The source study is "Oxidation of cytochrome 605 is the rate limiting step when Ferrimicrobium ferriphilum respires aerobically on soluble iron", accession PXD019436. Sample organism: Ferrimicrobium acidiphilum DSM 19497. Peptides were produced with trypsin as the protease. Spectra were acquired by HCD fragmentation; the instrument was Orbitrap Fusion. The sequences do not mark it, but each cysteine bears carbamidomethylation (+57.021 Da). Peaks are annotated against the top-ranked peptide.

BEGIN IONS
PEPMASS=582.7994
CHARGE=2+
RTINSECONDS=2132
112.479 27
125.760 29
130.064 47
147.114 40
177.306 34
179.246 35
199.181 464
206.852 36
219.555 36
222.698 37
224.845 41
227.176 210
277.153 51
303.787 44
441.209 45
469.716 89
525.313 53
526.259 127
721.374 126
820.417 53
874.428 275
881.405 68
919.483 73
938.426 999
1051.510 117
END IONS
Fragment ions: y1 147.11, y6 721.37, y7 881.41, y7++ 441.21, y8 938.43, y8++ 469.72, y9 1051.51, y9++ 526.26, b2 227.18, y8-CH4SO 874.43, a2 199.18
Putative IDs: {"LLGCWM[Oxidation]GLAK": 0.99}
Formula: C52H85N13O13S2
Error: +1.0 ppm
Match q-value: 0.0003
Neutral mass: 1163.584 Da